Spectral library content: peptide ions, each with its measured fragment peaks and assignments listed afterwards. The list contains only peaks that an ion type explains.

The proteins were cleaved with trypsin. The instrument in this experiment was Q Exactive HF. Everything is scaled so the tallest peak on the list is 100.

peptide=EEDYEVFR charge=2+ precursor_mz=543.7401
120.08 41 immonium F
136.08 100 immonium Y
158.09 12 y1-NH3
175.12 53 y1
231.10 17 a2
241.08 21 b2-H2O
305.16 14 y2-NH3
322.19 26 y2
356.11 8 b3-H2O
408.14 9 EDY internal
421.26 34 y3
532.28 14 y4-H2O
550.30 38 y4
713.36 31 y5
828.38 24 y6
Reliability: confident, 99%

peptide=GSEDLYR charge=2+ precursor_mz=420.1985
127.05 27 b2-H2O
136.08 63 immonium Y
145.06 15 b2
158.09 25 y1-NH3
175.12 100 y1
321.15 19 y2-NH3
338.18 42 y2
451.27 57 y3
566.29 62 y4
695.34 29 y5
Reliability: confident, 99%

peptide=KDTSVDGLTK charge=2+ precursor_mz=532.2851
129.10 100 y1-H2O
130.09 22 y1-NH3
147.11 25 y1
226.12 9 b2-H2O
227.10 5 b2-NH3
230.15 11 y2-H2O
244.13 7 b2
248.16 16 y2
258.14 9 y5-H2O++
418.26 14 y4
820.45 8 y8
935.47 11 y9
Reliability: confident, 99%

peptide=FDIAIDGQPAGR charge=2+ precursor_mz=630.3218
120.08 75 immonium F
158.09 19 y1-NH3
175.12 80 y1
226.12 11 PAG internal
235.11 25 a2
263.10 71 b2
286.14 22 IDG internal
300.16 23 DIA internal
303.18 41 y3
376.18 33 b3
383.20 43 y4-NH3
400.23 58 y4
447.22 14 b4
528.29 9 y5
585.31 100 y6
700.34 60 y7
813.42 54 y8
997.55 10 y10
Reliability: confident, 99%

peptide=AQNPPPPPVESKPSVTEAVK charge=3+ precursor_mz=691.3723
129.10 100 y1-H2O
130.09 13 y1-NH3
147.11 22 y1
172.11 9 a2
183.08 50 b2-NH3
200.10 99 b2
246.18 10 y2
297.12 28 b3-NH3
314.15 21 b3
317.22 14 y3
547.31 12 y5
684.34 12 b7-H2O
734.40 32 y14++
830.46 45 y8
1370.74 11 y13
1467.81 9 y14
1468.80 15 y14 isotope
1564.83 11 y15
Reliability: confident, 99%